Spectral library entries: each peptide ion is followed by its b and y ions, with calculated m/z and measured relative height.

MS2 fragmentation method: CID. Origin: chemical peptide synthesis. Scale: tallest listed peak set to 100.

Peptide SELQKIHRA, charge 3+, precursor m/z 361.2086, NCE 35
• 217.0819:16 <b_2>
• 312.7007:3 <y_5^2+>
• 330.1660:1 <b_3>
• 376.7299:5 <y_6^2+>
• 383.2150:4 <y_3>
• 433.2720:100 <y_7^2+>
• 496.2990:2 <y_4>
• 497.7932:7 <y_8^2+>
• 624.3940:2 <y_5>

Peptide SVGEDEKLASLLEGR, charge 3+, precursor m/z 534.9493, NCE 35
• 187.1077:9 <b_2>
• 232.1404:5 <y_2>
• 237.6372:2 <y_4^2+>
• 294.1792:2 <y_5^2+>
• 337.6952:4 <y_6^2+>
• 361.1830:25 <y_3>
• 373.1718:5 <b_4>
• 429.7558:3 <y_8^2+>
• 465.2324:10 <b_9^2+>
• 474.2671:39 <y_4>
• 488.1987:2 <b_5>
• 493.8033:1 <y_9^2+>
• 508.7484:5 <b_10^2+>
• 558.3246:4 <y_10^2+>
• 565.2904:15 <b_11^2+>
• 587.3511:7 <y_5>
• 615.8381:6 <y_11^2+>
• 617.2413:4 <b_6>
• 621.8325:26 <b_12^2+>
• 674.3832:14 <y_6>
• 680.3594:3 <y_12^2+>
• 686.3538:8 <b_13^2+>
• 708.8701:100 <y_13^2+>
• 714.8644:1 <b_14^2+>
• 745.3363:5 <b_7>
• 858.4203:4 <b_8>
• 929.4575:4 <b_9>
• 1016.4895:3 <b_10>
• 1129.5735:2 <b_11>

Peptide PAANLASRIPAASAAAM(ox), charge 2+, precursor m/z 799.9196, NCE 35
• 237.0903:3 <y_2>
• 240.1343:2 <b_3>
• 308.1275:5 <y_3>
• 354.1772:2 <b_4>
• 379.1646:5 <y_4>
• 466.1966:9 <y_5>
• 467.2613:4 <b_5>
• 496.2878:1 <b_10^2+>
• 537.2337:5 <y_6>
• 538.2984:3 <b_6>
• 566.7926:1 <y_12^2+>
• 567.3250:3 <b_12^2+>
• 608.2708:3 <y_7>
• 610.8409:6 <b_13^2+>
• 623.3347:2 <y_13^2+>
• 625.3304:4 <b_7>
• 646.3595:11 <b_14^2+>
• 681.8781:35 <b_15^2+>
• 705.3236:69 <y_8>
• 715.8746:3 <y_15^2+>
• 717.3966:50 <b_16^2+>
• 751.3932:2 <y_16^2+>
• 781.4315:19 <b_8>
• 818.4077:7 <y_9>
• 894.5156:100 <b_9>
• 974.5088:4 <y_10>
• 991.5684:4 <b_10>
• 1061.5408:10 <y_11>
• 1062.6055:18 <b_11>
• 1132.5779:10 <y_12>
• 1133.6426:34 <b_12>
• 1220.6746:14 <b_13>
• 1245.6620:2 <y_13>
• 1291.7117:14 <b_14>
• 1362.7488:13 <b_15>
• 1433.7859:4 <b_16>

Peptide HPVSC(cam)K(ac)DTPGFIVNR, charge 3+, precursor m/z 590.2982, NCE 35
• 235.1190:3 <b_2>
• 289.1619:7 <y_2>
• 324.6950:2 <y_5^2+>
• 334.1874:2 <b_3>
• 353.2057:2 <y_6^2+>
• 376.1814:3 <b_6^2+>
• 388.2303:26 <y_3>
• 401.7321:95 <y_7^2+>
• 421.2194:1 <b_4>
• 433.6949:8 <b_7^2+>
• 452.2560:12 <y_8^2+>
• 484.2187:100 <b_8^2+>
• 501.3144:23 <y_4>
• 509.7694:5 <y_9^2+>
• 532.7451:6 <b_9^2+>
• 561.2559:12 <b_10^2+>
• 581.2501:40 <b_5>
• 634.7900:24 <b_11^2+>
• 648.3828:8 <y_5>
• 674.8375:3 <y_11^2+>
• 691.3321:25 <b_12^2+>
• 705.4042:15 <y_6>
• 718.3536:2 <y_12^2+>
• 740.8663:14 <b_13^2+>
• 751.3556:3 <b_6>
• 797.8878:5 <b_14^2+>
• 802.4570:48 <y_7>
• 816.4141:2 <y_14^2+>
• 866.3825:5 <b_7>
• 903.5047:4 <y_8>
• 967.4302:35 <b_8>
• 1018.5316:2 <y_9>

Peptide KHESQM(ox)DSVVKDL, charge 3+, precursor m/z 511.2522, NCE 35
• 247.1288:18 <y_2>
• 266.1612:10 <b_2>
• 287.1840:2 <y_5^2+>
• 305.6508:3 <b_5^2+>
• 330.7000:3 <y_6^2+>
• 375.2238:34 <y_3>
• 379.1685:19 <b_6^2+>
• 388.2134:4 <y_7^2+>
• 395.2037:13 <b_3>
• 436.6820:65 <b_7^2+>
• 461.7311:45 <y_8^2+>
• 474.2922:100 <y_4>
• 480.1980:54 <b_8^2+>
• 482.2358:6 <b_4>
• 525.7604:2 <y_9^2+>
• 529.7322:27 <b_9^2+>
• 569.2764:16 <y_10^2+>
• 573.3607:37 <y_5>
• 579.2664:27 <b_10^2+>
• 610.2944:9 <b_5>
• 633.7977:10 <y_11^2+>
• 643.3139:17 <b_11^2+>
• 660.3926:34 <y_6>
• 700.8274:26 <b_12^2+>
• 702.3272:21 <y_12^2+>
• 757.3298:8 <b_6>
• 775.4196:27 <y_7>
• 872.3567:4 <b_7>
• 922.4550:5 <y_8>
• 959.3887:2 <b_8>
• 1058.4572:3 <b_9>
• 1157.5255:6 <b_10>

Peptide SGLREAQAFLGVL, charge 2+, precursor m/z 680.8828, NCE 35
• 288.1918:2 <y_3>
• 401.2758:5 <y_4>
• 480.7485:3 <b_9^2+>
• 537.2905:7 <b_10^2+>
• 543.2885:1 <b_5>
• 548.3442:4 <y_5>
• 565.8013:54 <b_11^2+>
• 614.3256:4 <b_6>
• 615.3355:100 <b_12^2+>
• 619.3813:2 <y_6>
• 637.3668:2 <y_12^2+>
• 742.3842:4 <b_7>
• 747.4399:1 <y_7>
• 813.4213:5 <b_8>
• 960.4897:11 <b_9>
• 1073.5739:12 <b_10>
• 1130.5953:6 <b_11>

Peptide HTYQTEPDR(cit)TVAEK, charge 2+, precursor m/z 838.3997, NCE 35
• 239.1139:10 <b_2>
• 276.1554:4 <y_2>
• 347.1925:23 <y_3>
• 402.1772:10 <b_3>
• 446.2609:12 <y_4>
• 530.2358:25 <b_4>
• 547.3086:64 <y_5>
• 615.7729:3 <b_10^2+>
• 631.2834:15 <b_5>
• 637.8148:2 <y_11^2+>
• 665.3071:2 <b_11^2+>
• 700.8257:1 <b_12^2+>
• 704.3937:27 <y_6>
• 760.3260:100 <b_6>
• 765.3470:5 <b_13^2+>
• 769.8703:5 <y_13^2+>
• 819.4207:6 <y_7>
• 857.3788:2 <b_7>
• 916.4734:83 <y_8>
• 972.4058:48 <b_8>
• 1045.5160:17 <y_9>
• 1129.4908:22 <b_9>
• 1146.5637:25 <y_10>
• 1230.5386:4 <b_10>
• 1274.6223:11 <y_11>
• 1329.6069:11 <b_11>
• 1400.6440:8 <b_12>
• 1437.6857:49 <y_12>
• 1529.6866:11 <b_13>
• 1538.7333:6 <y_13>

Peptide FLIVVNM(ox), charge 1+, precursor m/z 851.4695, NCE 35
• 261.1598:8 <b_2>
• 280.0962:26 <y_2>
• 374.2438:25 <b_3>
• 379.1646:54 <y_3>
• 473.3122:68 <b_4>
• 478.2330:50 <y_4>
• 572.3807:100 <b_5>
• 591.3171:24 <y_5>
• 686.4236:50 <b_6>
• 704.4011:2 <y_6>

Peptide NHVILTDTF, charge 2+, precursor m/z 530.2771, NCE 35
• 166.0863:20 <y_1>
• 267.1339:18 <y_2>
• 351.1775:4 <b_3>
• 382.1609:22 <y_3>
• 397.2138:2 <b_7^2+>
• 447.7376:100 <b_8^2+>
• 464.2616:27 <b_4>
• 483.2086:22 <y_4>
• 577.3456:47 <b_5>
• 596.2926:20 <y_5>
• 678.3933:45 <b_6>
• 709.3767:2 <y_6>
• 793.4203:27 <b_7>
• 894.4680:61 <b_8>